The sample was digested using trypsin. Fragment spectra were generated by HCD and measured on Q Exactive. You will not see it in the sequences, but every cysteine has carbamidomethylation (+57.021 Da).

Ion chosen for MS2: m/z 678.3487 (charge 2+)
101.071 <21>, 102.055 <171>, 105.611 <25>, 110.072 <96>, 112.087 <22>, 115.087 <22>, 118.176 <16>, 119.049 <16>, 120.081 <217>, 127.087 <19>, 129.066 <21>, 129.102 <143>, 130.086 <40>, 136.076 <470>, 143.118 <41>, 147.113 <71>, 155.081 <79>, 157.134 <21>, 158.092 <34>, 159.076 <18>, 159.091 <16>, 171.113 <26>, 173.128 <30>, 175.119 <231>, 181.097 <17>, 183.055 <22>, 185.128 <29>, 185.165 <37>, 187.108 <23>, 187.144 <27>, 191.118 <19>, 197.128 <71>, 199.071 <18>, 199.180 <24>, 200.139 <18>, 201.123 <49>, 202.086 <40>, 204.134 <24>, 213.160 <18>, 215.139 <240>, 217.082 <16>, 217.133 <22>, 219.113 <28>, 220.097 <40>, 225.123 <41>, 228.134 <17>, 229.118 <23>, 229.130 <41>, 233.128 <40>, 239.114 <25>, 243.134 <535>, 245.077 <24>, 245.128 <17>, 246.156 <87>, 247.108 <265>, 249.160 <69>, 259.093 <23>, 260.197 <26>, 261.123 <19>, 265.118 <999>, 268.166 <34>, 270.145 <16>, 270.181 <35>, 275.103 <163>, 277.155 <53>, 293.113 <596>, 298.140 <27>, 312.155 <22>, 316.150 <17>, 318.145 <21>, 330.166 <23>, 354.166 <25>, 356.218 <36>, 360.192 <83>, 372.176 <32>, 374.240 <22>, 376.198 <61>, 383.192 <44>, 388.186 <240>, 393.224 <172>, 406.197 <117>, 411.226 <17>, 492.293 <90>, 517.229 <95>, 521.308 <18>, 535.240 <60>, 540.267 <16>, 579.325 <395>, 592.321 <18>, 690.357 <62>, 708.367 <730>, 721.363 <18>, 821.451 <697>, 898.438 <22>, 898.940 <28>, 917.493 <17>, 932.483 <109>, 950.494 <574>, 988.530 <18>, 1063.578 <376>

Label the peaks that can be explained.
102.055,a(1)
112.087,immonium R-NH3
120.081,immonium F
136.076,immonium Y
158.092,y(1)-NH3
175.119,y(1)
187.108,SV internal
191.118,FA-CO internal
199.071,ES-H2O internal
215.139,LE-CO internal
217.082,ES internal
219.113,FA internal
225.123,LE-H2O internal
229.130,y(2)-NH3
243.134,LE internal
246.156,y(2)
249.160,YL-CO internal
265.118,a(2)
275.103,b(2)-H2O
277.155,YL internal
293.113,b(2)
298.140,ESV-H2O internal
312.155,IES-H2O internal
316.150,ESV internal
330.166,IES internal
354.166,EIE-H2O internal
356.218,LEI internal
372.176,EIE internal
376.198,y(3)-NH3
388.186,b(3)-H2O
393.224,y(3)
406.197,b(3)
411.226,y(7)^2
492.293,y(4)
517.229,b(4)-H2O
535.240,b(4)
579.325,y(5)
690.357,y(6)-H2O
708.367,y(6)
821.451,y(7)
932.483,y(8)-H2O
950.494,y(8)
1063.578,y(9)

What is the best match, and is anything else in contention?
Q[+0.9840]YLEIESVFAR (firm)

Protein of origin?
Enolase (eno, A3DBQ5, Acetivibrio thermocellus), residues 3 to 13.

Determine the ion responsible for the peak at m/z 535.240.
The signal at m/z 535.240 is annotated b(4): the first 4 residues (QYLE), charge 1+.